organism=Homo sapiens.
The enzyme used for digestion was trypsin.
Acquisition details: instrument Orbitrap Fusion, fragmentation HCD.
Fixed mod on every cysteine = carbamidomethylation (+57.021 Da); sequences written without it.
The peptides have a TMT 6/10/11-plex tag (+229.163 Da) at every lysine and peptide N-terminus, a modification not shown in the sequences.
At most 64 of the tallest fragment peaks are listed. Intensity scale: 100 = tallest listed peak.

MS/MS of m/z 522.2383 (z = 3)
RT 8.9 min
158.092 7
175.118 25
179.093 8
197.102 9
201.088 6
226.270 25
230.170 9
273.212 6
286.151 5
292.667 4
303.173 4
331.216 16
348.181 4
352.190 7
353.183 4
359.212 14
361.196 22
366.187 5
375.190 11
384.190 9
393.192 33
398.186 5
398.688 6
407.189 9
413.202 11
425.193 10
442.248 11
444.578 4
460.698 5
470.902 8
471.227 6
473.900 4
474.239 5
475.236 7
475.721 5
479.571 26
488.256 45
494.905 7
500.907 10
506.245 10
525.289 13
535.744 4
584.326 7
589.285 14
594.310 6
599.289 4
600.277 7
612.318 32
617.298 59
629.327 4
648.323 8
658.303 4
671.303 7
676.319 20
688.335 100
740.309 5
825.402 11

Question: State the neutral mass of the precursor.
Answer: 1563.693 Da, found by subtracting 1.00728 from the m/z and multiplying the difference by 3.

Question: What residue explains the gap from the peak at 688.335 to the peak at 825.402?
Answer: gap=137.067; residue=histidine (H); residue mass=137.059

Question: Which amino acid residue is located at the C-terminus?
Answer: R (arginine).

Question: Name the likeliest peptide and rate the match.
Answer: EM[+15.9949]M[+15.9949]SHAEGQQR
Probability correct: 0.99

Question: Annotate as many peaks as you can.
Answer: y1 (175.118), y2 (303.173), y4 (488.256), y5 (617.298), y6 (688.335), y7 (825.402), y7^2 (413.202), b1 (359.212), b2 (506.245), b4 (740.309), y1-NH3 (158.092), y2-NH3 (286.151), y4-NH3 (471.227), y5-H2O (599.289), y5-NH3 (600.277), y6-NH3 (671.303), b2-CH4SO (442.248), b3-CH4SO (589.285), b4-CH4SO (676.319), a1 (331.216), prec-CH4SO^3 (500.907), internal-AE (201.088), tag ion (230.170)

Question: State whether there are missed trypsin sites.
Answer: No.

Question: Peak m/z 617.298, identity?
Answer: The m/z 617.298 peak is y5, meaning the last 5 residues (EGQQR), charge 1+.

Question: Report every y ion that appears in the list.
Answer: y1, y2, y4, y5, y6 and y7.

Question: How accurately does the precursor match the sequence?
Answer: Calc. m/z 522.2397, error -2.7 ppm.